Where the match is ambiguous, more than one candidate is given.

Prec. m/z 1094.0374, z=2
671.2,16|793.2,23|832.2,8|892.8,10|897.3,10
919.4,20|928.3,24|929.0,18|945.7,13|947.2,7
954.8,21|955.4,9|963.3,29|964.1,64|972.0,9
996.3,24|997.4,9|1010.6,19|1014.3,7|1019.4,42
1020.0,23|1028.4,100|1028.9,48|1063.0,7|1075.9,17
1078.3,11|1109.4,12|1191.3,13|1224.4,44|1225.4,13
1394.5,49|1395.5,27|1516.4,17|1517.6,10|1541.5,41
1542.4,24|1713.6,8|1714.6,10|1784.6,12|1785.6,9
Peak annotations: 793.2 = y8, 963.3 = y10 +GL, 1078.3 = y11 +D, 1191.3 = y12 +L, 671.2 = b6, 897.3 = b8 +PE, 996.3 = b9 +V, 1109.4 = b10 +L, 1224.4 = b11 +D, 1394.5 = b13 +GL, 1541.5 = b14 +F, 1713.6 = b16 +GD, 1784.6 = b17 +A, 892.8 = b17 2+, 928.3 = b18 2+ +A, 964.1 = b19 2+ +A, 1028.4 = b20 2+ +E, 1019.4 = b20-H2O 2+, 997.4 = b9 M+1, 1225.4 = b11 M+1, 1395.5 = b13 M+1, 1542.4 = b14 M+1, 1714.6 = b16 M+1, 1785.6 = b17 M+1
Candidates, best first:
1. AYHPTTPEVLDGLFGDAAAEL (0.99)
Elemental formula: C99H147N23O33
Calculated mass: 2186.0532 Da
Error: +3.2 ppm
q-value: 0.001
From protein: Bis-gamma-glutamylcystine reductase (merA, Q9HSN0)
Location: 445-465
Taxon: Halobacterium salinarum
Residues the ladder does not order: A1-T6, P7-E8, G12-L13, G15-D16

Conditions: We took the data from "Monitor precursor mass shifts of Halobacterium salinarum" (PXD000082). Organisms in this study: Halobacterium salinarum and Homo sapiens. Sample conditions: strain: NRC-1; material: gas vesicle-depleted cell lysate; medium: complex Halobacterium medium with trace metals (CM+). The peptides result from digestion with trypsin. MS/MS on LTQ Orbitrap, fragmentation by CID. Fragment masses are of low resolution, good to about 0.5 m/z.